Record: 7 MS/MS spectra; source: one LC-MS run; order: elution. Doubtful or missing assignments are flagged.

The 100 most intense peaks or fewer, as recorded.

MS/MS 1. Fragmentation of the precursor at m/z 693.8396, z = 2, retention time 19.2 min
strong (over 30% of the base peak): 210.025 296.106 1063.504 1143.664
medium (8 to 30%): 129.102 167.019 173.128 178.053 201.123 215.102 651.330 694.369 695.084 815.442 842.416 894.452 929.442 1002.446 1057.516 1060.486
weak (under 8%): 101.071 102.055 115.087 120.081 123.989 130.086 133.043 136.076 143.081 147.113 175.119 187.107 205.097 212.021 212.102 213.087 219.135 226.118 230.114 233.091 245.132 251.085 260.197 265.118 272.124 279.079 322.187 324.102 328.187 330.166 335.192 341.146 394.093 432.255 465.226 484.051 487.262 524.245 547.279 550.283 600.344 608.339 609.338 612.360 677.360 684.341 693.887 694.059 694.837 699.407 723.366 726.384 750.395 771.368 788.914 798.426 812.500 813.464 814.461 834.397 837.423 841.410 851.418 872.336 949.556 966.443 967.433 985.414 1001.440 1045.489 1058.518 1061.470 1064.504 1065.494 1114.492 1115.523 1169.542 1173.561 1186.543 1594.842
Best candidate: SLEYGSVTGSASTK, probability 0.99
Molecular formula: C58H95N15O24 | Theoretical neutral mass: 1385.6674 Da | Intensity explained: 17% | Cleavages seen: 9 of 13 | Stretches of unproven order: S1-L2, G9-A11, S12-T13
Annotated peaks:
147.113  y(1)
335.192  y(3)
550.283  y(6)
651.330  y(7)
750.395  y(8)
837.423  y(9)
894.452  y(10)
1057.516  y(11)
201.123  b(2)
330.166  b(3)
129.102  y(1)-H2O
130.086  y(1)-NH3
173.128  a(2)
102.055  E immonium
136.076  Y immonium
1058.518  y(11) 13C

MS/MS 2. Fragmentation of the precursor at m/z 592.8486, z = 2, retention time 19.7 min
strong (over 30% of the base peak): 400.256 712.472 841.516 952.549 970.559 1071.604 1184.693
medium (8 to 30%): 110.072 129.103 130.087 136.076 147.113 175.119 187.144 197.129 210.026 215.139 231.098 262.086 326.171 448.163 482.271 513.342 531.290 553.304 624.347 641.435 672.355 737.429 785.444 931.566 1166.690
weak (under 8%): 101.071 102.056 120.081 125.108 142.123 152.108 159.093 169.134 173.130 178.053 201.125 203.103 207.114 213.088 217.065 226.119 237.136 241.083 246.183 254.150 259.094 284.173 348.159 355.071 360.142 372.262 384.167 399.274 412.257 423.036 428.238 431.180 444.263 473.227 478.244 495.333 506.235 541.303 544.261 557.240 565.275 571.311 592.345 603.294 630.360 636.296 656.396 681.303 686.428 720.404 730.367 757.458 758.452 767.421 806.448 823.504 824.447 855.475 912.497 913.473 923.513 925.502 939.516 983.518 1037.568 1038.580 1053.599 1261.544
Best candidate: LTEEAKLPGVK, probability 0.99
Molecular formula: C53H93N13O17 | Theoretical neutral mass: 1183.6812 Da | Intensity explained: 67% | Cleavages seen: 9 of 10 | Stretches of unproven order: P8-G9
Annotated peaks:
147.113  y(1)
246.183  y(2)
400.256  y(4)
513.342  y(5)
641.435  y(6)
712.472  y(7)
841.516  y(8)
970.559  y(9)
1071.604  y(10)
215.139  b(2)
473.227  b(4)
544.261  b(5)
672.355  b(6)
785.444  b(7)
939.516  b(9)
1038.580  b(10)
129.103  y(1)-H2O
130.087  y(1)-NH3
823.504  y(8)-H2O
412.257  y(8)-H2O++
952.549  y(9)-H2O
1053.599  y(10)-H2O
197.129  b(2)-H2O
326.171  b(3)-H2O
187.144  a(2)
1184.693  p
203.103  int(TE-CO)
213.088  int(TE-H2O)
231.098  int(TE)
241.083  int(EE-H2O)
254.150  int(PGV)
259.094  int(EE)
360.142  int(TEE)
431.180  int(TEEA)
102.056  E immonium

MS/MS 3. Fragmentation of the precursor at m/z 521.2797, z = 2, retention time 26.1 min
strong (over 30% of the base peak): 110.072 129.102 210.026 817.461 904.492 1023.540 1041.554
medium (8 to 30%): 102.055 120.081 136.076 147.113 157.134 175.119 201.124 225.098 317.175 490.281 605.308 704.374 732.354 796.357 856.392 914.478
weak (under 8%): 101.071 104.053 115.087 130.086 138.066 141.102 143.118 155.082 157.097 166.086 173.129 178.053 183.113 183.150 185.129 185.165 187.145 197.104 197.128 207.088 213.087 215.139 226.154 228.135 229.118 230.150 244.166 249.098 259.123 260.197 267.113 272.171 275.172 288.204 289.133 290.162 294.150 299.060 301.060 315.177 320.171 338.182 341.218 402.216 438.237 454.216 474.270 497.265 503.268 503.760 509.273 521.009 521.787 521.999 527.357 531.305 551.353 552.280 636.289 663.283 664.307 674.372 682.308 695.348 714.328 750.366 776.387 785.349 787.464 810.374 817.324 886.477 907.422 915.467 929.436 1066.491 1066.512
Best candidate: HSLVDAIMR, probability 0.99
Molecular formula: C44H76N14O13S | Theoretical neutral mass: 1040.5437 Da | Intensity explained: 45% | Cleavages seen: 6 of 8 | Stretches of unproven order: A6-M8
Annotated peaks:
175.119  y(1)
490.281  y(4)
605.308  y(5)
704.374  y(6)
817.461  y(7)
904.492  y(8)
225.098  b(2)
338.182  b(3)
552.280  b(5)
289.133  y(2)-NH3
402.216  y(3)-NH3
294.150  y(5)-H2O++
886.477  y(8)-H2O
207.088  b(2)-H2O
320.171  b(3)-H2O
197.104  a(2)
1041.554  p
104.053  M immonium
110.072  H immonium

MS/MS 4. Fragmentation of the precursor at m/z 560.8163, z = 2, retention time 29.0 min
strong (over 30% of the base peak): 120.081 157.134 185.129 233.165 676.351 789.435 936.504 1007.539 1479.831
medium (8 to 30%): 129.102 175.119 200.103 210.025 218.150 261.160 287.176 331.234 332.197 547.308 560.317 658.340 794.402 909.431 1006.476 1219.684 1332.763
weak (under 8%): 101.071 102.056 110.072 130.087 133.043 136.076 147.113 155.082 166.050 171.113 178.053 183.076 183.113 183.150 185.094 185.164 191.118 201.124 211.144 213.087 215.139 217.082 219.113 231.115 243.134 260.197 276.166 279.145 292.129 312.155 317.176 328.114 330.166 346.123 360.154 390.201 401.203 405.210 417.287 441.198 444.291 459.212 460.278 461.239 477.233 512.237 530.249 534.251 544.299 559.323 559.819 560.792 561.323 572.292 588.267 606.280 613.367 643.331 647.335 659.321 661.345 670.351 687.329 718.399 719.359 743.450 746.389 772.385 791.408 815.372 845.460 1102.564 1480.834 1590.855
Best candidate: IAFLESELAK, probability 0.99
Molecular formula: C52H85N11O16 | Theoretical neutral mass: 1119.6176 Da | Intensity explained: 69% | Cleavages seen: 9 of 9 | Stretches of unproven order: none
Annotated peaks:
147.113  y(1)
218.150  y(2)
331.234  y(3)
460.278  y(4)
547.308  y(5)
676.351  y(6)
789.435  y(7)
936.504  y(8)
1007.539  y(9)
185.129  b(2)
332.197  b(3)
129.102  y(1)-H2O
130.087  y(1)-NH3
201.124  y(2)-NH3
658.340  y(6)-H2O
659.321  y(6)-NH3
330.166  y(6)-NH3++
772.385  b(7)-H2O
157.134  a(2)
191.118  int(AF-CO)
215.139  int(LE-CO)
217.082  int(ES)
219.113  int(AF)
233.165  int(FL-CO)
243.134  int(LE)
261.160  int(FL)
328.114  int(ESE-H2O)
346.123  int(ESE)
390.201  int(FLE)
401.203  int(SELA)
459.212  int(LESE)
461.239  int(AFLE)
477.233  int(FLES)
102.056  E immonium
120.081  F immonium

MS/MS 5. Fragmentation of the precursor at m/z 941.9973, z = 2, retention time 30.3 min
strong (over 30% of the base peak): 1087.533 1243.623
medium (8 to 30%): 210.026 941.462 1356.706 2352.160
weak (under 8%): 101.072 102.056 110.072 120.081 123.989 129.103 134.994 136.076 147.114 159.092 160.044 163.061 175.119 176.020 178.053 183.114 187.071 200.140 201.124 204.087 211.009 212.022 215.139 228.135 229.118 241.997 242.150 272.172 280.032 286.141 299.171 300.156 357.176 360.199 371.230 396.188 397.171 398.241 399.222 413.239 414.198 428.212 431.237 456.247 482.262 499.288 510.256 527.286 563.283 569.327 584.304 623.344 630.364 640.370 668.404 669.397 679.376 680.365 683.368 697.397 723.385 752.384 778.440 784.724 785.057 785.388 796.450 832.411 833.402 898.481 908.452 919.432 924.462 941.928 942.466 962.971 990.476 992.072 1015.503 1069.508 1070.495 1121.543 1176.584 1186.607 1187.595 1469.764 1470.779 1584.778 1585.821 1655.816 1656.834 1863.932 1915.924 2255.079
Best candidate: QVADILGVPASGAC[Carbamidomethyl]LAGAGR, probability 0.99
Molecular formula: C79H135N25O26S | Theoretical neutral mass: 1881.9731 Da | Intensity explained: 63% | Cleavages seen: 13 of 19 | Stretches of unproven order: Q1-V2, G12-L15, G17-G19
Annotated peaks:
175.119  y(1)
360.199  y(4)
431.237  y(5)
832.411  y(9)
919.432  y(10)
990.476  y(11)
1087.533  y(12)
1186.607  y(13)
1243.623  y(14)
1356.706  y(15)
228.135  b(2)
299.171  b(3)
414.198  b(4)
527.286  b(5)
640.370  b(6)
697.397  b(7)
796.450  b(8)
1069.508  y(12)-H2O
1070.495  y(12)-NH3
396.188  b(4)-H2O
397.171  b(4)-NH3
510.256  b(5)-NH3
623.344  b(6)-NH3
679.376  b(7)-H2O
680.365  b(7)-NH3
778.440  b(8)-H2O
101.072  a(1)
200.140  a(2)
499.288  a(5)
669.397  a(7)
187.071  int(AD)
201.124  int(DI-CO)
229.118  int(DI)
242.150  int(LAG)
286.141  int(VAD)
300.156  int(ADI)
399.222  int(VADI)
413.239  int(ADIL)

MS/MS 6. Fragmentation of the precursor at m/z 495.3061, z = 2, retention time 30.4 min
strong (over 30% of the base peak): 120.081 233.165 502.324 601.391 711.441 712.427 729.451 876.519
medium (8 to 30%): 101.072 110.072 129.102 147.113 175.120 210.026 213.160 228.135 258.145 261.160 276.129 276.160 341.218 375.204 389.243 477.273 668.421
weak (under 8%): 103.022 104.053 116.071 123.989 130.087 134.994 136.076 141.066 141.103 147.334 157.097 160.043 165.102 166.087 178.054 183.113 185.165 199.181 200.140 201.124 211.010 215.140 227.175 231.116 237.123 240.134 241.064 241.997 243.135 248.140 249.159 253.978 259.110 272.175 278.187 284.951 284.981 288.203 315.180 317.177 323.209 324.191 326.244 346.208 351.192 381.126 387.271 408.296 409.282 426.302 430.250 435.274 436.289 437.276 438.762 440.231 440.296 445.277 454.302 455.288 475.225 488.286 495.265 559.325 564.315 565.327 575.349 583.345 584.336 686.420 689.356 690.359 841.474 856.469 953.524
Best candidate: LFQVLLEK, probability 0.99
Molecular formula: C48H80N10O12 | Theoretical neutral mass: 988.5957 Da | Intensity explained: 74% | Cleavages seen: 6 of 7 | Stretches of unproven order: L6-E7
Annotated peaks:
147.113  y(1)
389.243  y(3)
502.324  y(4)
601.391  y(5)
729.451  y(6)
876.519  y(7)
438.762  y(7)++
261.160  b(2)
488.286  b(4)
129.102  y(1)-H2O
130.087  y(1)-NH3
258.145  y(2)-H2O
711.441  y(6)-H2O
712.427  y(6)-NH3
430.250  y(7)-NH3++
233.165  a(2)
185.165  int(VL-CO)
199.181  int(LL-CO)
200.140  int(QV-CO)
213.160  int(VL)
215.140  int(LE-CO)
227.175  int(LL)
228.135  int(QV)
243.135  int(LE)
326.244  int(VLL)
341.218  int(QVL)
375.204  int(FQV)
454.302  int(QVLL)
455.288  int(VLLE)
101.072  Q immonium
120.081  F immonium

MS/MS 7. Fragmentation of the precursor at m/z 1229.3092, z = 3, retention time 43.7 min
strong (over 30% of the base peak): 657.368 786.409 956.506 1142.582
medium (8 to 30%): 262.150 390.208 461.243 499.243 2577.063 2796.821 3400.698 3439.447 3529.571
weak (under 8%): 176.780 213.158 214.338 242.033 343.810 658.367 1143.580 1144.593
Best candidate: IVSSGSETVTALQVAFGAPTTAIDQVWGLEPVAGASR, probability 0.60
Annotated peaks:
262.150  y(2)
390.208  y(4)
461.243  y(5)
657.368  y(7)
786.409  y(8)
956.506  y(10)
1142.582  y(11)
213.158  b(2)
658.367  y(7) 13C
1143.580  y(11) 13C
1144.593  y(11) 13C2

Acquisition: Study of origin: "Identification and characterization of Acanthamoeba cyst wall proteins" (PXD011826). Species sampled: Acanthamoeba castellanii str. Neff. Experimental condition: strain: Neff; material: purified mature cyst walls. The peptides result from digestion with trypsin.